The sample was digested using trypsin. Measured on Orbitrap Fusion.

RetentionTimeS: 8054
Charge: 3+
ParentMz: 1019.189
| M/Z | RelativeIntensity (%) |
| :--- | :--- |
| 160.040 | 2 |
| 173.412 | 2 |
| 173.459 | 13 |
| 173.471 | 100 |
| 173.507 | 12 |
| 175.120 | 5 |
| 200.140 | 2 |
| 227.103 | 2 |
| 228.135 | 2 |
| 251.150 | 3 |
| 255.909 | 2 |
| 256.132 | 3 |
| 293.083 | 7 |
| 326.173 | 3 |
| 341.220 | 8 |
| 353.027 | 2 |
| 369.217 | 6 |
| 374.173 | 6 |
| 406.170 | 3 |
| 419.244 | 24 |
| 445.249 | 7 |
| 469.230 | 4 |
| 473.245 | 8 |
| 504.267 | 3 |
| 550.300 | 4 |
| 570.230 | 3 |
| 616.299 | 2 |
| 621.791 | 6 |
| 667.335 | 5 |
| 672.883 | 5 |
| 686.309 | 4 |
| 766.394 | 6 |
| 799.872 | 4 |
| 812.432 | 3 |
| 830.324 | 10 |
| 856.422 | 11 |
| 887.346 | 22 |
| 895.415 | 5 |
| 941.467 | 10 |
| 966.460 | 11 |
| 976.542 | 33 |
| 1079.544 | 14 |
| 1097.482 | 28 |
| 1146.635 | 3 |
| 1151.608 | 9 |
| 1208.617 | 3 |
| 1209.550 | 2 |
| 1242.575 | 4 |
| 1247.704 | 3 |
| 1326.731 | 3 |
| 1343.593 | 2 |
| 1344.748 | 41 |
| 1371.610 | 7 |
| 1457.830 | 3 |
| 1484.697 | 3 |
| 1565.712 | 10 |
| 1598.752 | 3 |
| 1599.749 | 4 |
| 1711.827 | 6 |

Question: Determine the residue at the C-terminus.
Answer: Lysine (K).

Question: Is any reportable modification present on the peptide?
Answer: Yes. Modification(s): dioxidation on M11.

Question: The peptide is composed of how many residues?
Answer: Its length is 27 residues.

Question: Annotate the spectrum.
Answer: 504.267 = y4, 667.335 = y5 +Y, 766.394 = y6 +V, 976.542 = y8 +PI, 1146.635 = y10 +GI, 1247.704 = y11 +T, 1344.748 = y12 +P, 672.883 = y12^2+, 1457.830 = y13 +L, 251.150 = b2 +HL, 550.300 = b5 +EGL, 895.415 = b8 +SEE, 966.460 = b9 +A, 1079.544 = b10 +I, 1242.575 = b11 +M(+31.99), 621.791 = b11^2+, 1371.610 = b12 +E, 686.309 = b12^2+, 1484.697 = b13 +L, 1598.752 = b14 +N, 799.872 = b14^2+, 1711.827 = b15 +L, 856.422 = b15^2+, 1326.731 = y12-18, 256.132 = int PTG, 341.220 = int LNL, 369.217 = int LPTG, 1599.749 = b14 iso1

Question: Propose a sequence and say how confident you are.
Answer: HLEGLSEEAIM(+31.99)ELNLPTGIPIVYELDK
Est. probability: 0.90